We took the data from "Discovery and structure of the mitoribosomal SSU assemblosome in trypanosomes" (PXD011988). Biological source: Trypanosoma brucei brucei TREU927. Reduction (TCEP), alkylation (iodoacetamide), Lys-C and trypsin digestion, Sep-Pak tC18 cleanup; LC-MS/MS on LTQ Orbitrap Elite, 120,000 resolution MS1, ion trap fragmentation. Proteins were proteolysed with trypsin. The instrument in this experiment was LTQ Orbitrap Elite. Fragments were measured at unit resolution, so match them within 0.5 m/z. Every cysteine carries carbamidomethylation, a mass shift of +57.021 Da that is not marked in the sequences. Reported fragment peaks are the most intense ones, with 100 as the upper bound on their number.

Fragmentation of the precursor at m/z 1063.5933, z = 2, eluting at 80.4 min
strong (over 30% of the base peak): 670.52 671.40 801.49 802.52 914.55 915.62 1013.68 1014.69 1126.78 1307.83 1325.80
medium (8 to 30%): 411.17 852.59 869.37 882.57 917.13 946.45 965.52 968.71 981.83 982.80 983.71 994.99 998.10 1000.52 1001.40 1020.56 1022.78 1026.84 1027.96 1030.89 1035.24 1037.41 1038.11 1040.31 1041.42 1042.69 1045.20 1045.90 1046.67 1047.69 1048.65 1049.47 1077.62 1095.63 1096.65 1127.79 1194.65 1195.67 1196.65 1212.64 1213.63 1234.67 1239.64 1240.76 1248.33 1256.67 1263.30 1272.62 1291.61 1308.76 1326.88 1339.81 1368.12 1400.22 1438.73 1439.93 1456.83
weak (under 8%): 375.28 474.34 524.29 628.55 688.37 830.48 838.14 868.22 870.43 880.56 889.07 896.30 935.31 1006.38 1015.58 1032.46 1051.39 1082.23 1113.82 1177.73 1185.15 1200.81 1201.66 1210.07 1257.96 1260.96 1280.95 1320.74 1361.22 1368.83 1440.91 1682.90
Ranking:
- LTVDDNTQLLVLMPVVDLK (confidence 0.99)
Elemental formula: C95H164N22O30S
Error: +0.8 ppm
Intensity explained: 54%
Bonds covered: 7 of 18
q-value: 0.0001
Protein: SET domain-containing protein (Tb10.70.6910, Q38CC2)
Residues: 274-292
Organism: Trypanosoma brucei
Order taken from the database: L1-L9, P14-V15, D17-K19
Explained peaks: y3 375.28, y4 474.34, y6 670.52, y7 801.49, y8 914.55, y9 1013.68, y10 1126.78, b9 1000.52, b10 1113.82, b11 1212.64, b12 1325.80, b13 1456.83, b8-H2O 869.37, b10-H2O 1095.63, b10-NH3 1096.65, b11-H2O 1194.65, b11-NH3 1195.67, b12-H2O 1307.83, b13-H2O 1438.73, y6 M+1 671.40, y7 M+1 802.52, y8 M+1 915.62, b9 M+1 1001.40, y9 M+1 1014.69, y10 M+1 1127.79, b11-NH3 M+1 1196.65, b11 M+1 1213.63, b12 M+1 1326.88